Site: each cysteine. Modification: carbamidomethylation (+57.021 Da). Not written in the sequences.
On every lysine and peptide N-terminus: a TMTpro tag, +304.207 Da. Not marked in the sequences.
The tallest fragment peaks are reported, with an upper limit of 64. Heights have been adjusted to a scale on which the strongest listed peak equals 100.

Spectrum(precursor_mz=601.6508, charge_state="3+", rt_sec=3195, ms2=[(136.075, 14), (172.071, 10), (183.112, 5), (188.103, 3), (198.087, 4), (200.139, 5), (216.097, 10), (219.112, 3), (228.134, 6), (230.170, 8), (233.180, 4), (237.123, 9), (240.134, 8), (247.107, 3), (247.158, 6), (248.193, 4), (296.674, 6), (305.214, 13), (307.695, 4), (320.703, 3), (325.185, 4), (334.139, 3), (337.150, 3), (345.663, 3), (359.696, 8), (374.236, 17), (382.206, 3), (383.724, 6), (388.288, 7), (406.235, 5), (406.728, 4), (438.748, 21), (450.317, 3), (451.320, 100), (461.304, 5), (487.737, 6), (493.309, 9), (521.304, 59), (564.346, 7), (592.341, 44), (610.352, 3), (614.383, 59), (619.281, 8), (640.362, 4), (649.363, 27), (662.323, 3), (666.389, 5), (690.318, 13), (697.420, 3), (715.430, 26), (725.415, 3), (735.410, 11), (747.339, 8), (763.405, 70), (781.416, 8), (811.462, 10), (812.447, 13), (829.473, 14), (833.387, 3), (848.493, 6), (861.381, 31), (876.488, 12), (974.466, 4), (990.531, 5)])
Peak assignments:
451.320: y1
614.383: y2
307.695: y2^2+
715.430: y3
829.473: y4
619.281: b2
690.318: b3
747.339: b4
861.381: b5
974.466: b6
697.420: y3-H2O
811.462: y4-H2O
812.447: y4-NH3
406.235: y4-H2O^2+
406.728: y4-NH3^2+
521.304: b2-H3PO4
592.341: b3-H3PO4
649.363: b4-H3PO4
763.405: b5-H3PO4
876.488: b6-H3PO4
990.531: b7-H3PO4
662.323: a3
833.387: a5
172.071: int. GN
188.103: int. NT-CO
198.087: int. NT-H2O
200.139: int. NL-CO
216.097: int. NT
219.112: int. FA
228.134: int. NL
136.075: immonium Y
305.214: cleaved tag
Top candidate: S(+79.97)FAGNLNTYK [99%]
Formula: C66[13C]14H126N15[15N]4O25P; Explained intensity: 75%; Bonds covered: 8 of 9; Protein: ATP-dependent 6-phosphofructokinase, platelet type (PFKP, Q01813)

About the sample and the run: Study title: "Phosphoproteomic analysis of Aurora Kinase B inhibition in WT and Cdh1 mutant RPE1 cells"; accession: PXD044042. Sample source (organism): Homo sapiens. The sample: strain: RPE1; material: cells; tmt mix: wild type and Cdh1 mutant, barasertib and untreated. Proteins were subjected to digestion with trypsin. Instrument = Orbitrap Eclipse; fragmentation = HCD.